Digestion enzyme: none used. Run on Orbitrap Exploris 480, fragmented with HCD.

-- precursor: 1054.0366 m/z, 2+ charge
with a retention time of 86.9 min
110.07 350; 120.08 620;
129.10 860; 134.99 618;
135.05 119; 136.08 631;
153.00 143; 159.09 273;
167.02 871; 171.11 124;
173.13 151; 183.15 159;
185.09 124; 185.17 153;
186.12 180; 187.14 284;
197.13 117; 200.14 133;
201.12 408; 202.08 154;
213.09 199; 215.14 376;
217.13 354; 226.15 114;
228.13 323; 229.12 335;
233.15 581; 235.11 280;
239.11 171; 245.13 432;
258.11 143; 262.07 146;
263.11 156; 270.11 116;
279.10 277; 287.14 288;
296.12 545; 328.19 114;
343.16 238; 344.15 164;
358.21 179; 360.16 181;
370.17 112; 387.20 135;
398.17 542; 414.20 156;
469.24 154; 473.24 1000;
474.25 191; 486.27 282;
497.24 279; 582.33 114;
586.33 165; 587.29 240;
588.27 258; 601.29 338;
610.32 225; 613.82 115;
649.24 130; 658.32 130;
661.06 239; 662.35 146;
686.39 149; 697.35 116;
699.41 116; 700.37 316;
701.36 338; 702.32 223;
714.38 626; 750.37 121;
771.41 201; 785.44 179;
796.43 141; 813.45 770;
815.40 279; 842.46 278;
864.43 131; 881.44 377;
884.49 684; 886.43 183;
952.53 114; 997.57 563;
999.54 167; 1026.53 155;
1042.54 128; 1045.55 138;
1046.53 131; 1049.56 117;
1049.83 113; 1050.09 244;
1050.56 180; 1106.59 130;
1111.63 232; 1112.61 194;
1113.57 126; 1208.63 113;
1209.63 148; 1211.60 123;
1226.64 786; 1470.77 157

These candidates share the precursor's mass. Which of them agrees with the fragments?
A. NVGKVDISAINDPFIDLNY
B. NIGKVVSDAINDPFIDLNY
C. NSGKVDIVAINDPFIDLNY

C; NSGKVDIVAINDPFIDLNY.

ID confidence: high
Marked peaks: 120.08 (imm. F) | 136.08 (imm. Y) | 202.08 (b2) | 279.10 (y2-17) | 296.12 (y2) | 328.19 (int(VDI)) | 343.16 (int(IND)) | 358.21 (int(PFI)) | 360.16 (int(DPF)) | 370.17 (b4-17) | 387.20 (b4) | 414.20 (int(AIND)) | 469.24 (b5-17) | 473.24 (int(DPFI)) | 486.27 (b5) | 586.33 (int(PFIDL)) | 601.29 (b6) | 613.82 (b12^2+) | 662.35 (b13^2+) | 697.35 (b7-17) | 700.37 (int(PFIDLN)) | 714.38 (b7) | 813.45 (b8) | 881.44 (y7) | 884.49 (b9) | 997.57 (b10) | 1208.63 (b12-18) | 1209.63 (b12-18 isotope) | 1226.64 (b12) | 1470.77 (b14)